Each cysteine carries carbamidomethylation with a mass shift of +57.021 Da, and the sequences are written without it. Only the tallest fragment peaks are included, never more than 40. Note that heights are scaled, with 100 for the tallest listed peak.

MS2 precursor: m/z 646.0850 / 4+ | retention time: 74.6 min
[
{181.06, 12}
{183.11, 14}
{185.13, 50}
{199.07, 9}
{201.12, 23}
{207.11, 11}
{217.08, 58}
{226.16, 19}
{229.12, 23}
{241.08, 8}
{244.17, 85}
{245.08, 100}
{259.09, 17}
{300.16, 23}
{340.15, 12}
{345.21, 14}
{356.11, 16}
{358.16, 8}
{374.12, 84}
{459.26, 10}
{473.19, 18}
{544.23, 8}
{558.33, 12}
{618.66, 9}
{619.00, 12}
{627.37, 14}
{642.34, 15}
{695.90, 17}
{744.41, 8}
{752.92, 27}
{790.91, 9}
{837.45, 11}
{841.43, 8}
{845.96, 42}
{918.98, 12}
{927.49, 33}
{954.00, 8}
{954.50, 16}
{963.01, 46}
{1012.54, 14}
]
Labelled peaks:
244.17	y2+ +PK
345.21	y3+ +T
459.26	y4+ +N
558.33	y5+ +V
627.37	y11++
695.90	y12++ +H
752.92	y13++ +N
845.96	y14++ +W
927.49	y15++ +Y
618.66	y15+++
963.01	y16++ +A
642.34	y16+++
1012.54	y17++ +V
185.13	b2+ +AL
300.16	b3+ +D
226.16	y2-H2O+
744.41	y13-NH3++
837.45	y14-NH3++
918.98	y15-NH3++
954.00	y16-H2O++
954.50	y16-NH3++
199.07	SE-H2O internal
201.12	LD-CO internal
217.08	SE internal
229.12	LD internal
241.08	EE-H2O internal
245.08	DE internal
259.09	EE internal
340.15	LDE-H2O internal
356.11	DEE-H2O internal
358.16	LDE internal
374.12	DEE internal
473.19	DEEV internal
619.00	y15+++ iso1
Potential peptides:
1. ALDEEVAYWNHSERPLIVNTPK | 99%
PTMs: none; Theoretical neutral mass: 2580.2973 Da; Precursor error: +5.3 ppm; Bonds covered: 13 of 21; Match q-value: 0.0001; Protein match: Nitrite oxidoreductase subunit A (narG, Q1PZD8); Protein's organism: Kuenenia stuttgartiensis

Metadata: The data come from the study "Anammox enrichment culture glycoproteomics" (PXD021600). Species listed for the study: Candidatus Kuenenia stuttgartensis and Candidatus Brocadia sapporoensis. The study characterises the surface-layer protein glycosylation of anammox bacteria, mainly Ca. Kuenenia stuttgartiensis, using a new untargeted glycoproteomics approach that bins glycan masses from high-resolution shotgun proteomics data. Enrichment culture biomass and a gel-isolated putative surface-layer protein of Ca. Brocadia sapporoensis were analysed. Recorded for this sample: material: enrichment culture biomass. Protease: trypsin. For these measurements the instrument was Q Exactive and fragmentation was done by HCD.